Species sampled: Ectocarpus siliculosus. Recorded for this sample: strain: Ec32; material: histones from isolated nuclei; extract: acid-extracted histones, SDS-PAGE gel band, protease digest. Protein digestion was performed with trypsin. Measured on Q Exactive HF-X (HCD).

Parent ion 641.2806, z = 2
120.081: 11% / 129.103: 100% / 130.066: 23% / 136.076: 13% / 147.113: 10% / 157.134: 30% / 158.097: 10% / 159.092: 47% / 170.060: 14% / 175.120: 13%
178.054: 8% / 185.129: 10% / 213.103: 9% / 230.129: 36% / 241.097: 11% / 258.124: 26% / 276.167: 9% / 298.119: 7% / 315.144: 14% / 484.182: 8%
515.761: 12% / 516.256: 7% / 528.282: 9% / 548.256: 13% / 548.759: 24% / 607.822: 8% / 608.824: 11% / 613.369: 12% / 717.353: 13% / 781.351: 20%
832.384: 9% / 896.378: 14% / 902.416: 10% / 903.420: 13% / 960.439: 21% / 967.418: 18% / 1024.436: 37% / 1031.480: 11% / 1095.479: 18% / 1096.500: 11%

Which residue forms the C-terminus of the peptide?
R (arginine).

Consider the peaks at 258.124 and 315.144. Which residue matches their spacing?
With a residue mass of 57.021, glycine (G) matches the gap of 57.020.

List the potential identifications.
WAGADGAM(+15.99)TETR (99%)

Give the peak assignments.
- 159.092: Imm-W
- 175.120: y(1)
- 230.129: a(2)
- 258.124: b(2)
- 276.167: y(2)
- 315.144: b(3)
- 717.353: y(7)-CH4SO
- 781.351: y(7)
- 832.384: y(8)-CH4SO
- 896.378: y(8)
- 903.420: y(9)-CH4SO
- 960.439: y(10)-CH4SO
- 967.418: y(9)
- 1024.436: y(10)
- 1031.480: y(11)-CH4SO
- 1095.479: y(11)

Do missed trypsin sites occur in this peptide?
The peptide contains none.

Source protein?
Similar to Uncharacterized protein conserved in bacteria with a cystatin-like fold (Esi_0015_0187, D8LFP0), residues 170 to 181; number of other genes with the same peptide: 4.

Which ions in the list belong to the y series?
y1, y2, y7, y8, y9, y10 and y11.